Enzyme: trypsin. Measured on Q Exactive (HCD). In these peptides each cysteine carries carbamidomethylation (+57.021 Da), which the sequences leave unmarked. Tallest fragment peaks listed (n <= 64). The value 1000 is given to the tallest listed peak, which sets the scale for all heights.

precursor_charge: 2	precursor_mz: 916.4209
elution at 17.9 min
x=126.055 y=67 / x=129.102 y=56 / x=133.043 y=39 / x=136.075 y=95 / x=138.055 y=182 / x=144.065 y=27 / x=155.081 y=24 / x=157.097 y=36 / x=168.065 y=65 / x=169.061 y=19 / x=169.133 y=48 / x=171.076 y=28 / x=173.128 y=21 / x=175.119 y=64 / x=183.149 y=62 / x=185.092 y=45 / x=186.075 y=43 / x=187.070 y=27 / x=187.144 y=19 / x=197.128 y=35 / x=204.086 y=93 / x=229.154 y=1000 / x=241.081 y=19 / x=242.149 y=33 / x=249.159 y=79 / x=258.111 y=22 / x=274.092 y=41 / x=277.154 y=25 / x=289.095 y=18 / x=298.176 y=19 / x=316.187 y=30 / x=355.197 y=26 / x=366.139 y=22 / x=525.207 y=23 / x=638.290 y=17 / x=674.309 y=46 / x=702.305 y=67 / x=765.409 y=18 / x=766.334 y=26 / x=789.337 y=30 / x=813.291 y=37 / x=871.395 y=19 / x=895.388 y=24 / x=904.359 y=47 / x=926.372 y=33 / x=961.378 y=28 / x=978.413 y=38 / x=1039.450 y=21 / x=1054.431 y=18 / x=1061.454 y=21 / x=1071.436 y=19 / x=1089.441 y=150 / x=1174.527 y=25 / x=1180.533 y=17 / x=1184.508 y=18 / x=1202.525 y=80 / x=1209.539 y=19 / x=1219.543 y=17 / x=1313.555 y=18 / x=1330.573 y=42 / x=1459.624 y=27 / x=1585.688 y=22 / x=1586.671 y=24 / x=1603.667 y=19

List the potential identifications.
YLCGAHSDGQLQEGSPI (prob. 0.99)

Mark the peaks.
133.043,imm. C(cam)
136.075,imm. Y
157.097,internal SP-CO
169.061,internal EG-H2O
185.092,internal SP
187.070,internal EG
229.154,y2
242.149,internal QL
249.159,a2
277.154,b2
289.095,internal CGA
298.176,y3-H2O
316.187,y3
355.197,y4-H2O
674.309,a6
702.305,b6
789.337,b7
904.359,b8
961.378,b9
1071.436,b10-H2O
1089.441,b10
1174.527,a11
1184.508,b11-H2O
1202.525,b11
1313.555,b12-NH3
1330.573,b12
1459.624,b13
1603.667,b15

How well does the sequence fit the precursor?
+3.6 ppm, based on a calculated m/z of 916.4176.